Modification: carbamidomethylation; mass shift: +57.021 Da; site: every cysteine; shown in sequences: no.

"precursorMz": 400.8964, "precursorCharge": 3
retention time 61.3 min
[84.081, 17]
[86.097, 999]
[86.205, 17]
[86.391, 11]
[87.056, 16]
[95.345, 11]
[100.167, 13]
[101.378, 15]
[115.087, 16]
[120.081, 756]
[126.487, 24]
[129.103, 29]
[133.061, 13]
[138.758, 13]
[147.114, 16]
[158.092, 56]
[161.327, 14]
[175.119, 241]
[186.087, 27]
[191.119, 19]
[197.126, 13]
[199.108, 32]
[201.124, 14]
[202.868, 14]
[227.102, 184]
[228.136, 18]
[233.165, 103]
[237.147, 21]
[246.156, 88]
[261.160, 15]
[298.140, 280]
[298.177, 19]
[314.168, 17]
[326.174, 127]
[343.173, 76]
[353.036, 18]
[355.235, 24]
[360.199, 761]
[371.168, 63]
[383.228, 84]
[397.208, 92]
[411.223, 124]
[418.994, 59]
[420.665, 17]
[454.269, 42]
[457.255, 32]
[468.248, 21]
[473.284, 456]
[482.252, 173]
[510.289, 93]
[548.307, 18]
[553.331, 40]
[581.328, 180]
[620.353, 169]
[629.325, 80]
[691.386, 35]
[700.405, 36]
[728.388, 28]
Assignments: 175.119: y1 +R; 246.156: y2 +A; 473.284: y4 +QV; 237.147: y4^2+; 629.325: b5; 728.388: b6 +V; 158.092: y1-17; 700.405: a6; 86.097: immonium L/I
Peptide candidates:
1) WLLSEVQVAR [moderate]
Precursor neutral mass: 1199.667 Da

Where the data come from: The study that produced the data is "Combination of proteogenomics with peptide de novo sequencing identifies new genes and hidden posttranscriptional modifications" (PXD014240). Biological source: Sordaria macrospora. Sample details: strain: R19027 (wild type); genotype: wild type; genome: PRJNA391581; material: mycelium; time: 7 days; medium: BMM liquid medium; method: trypsin digestion, pH 8. Digestion enzyme: trypsin.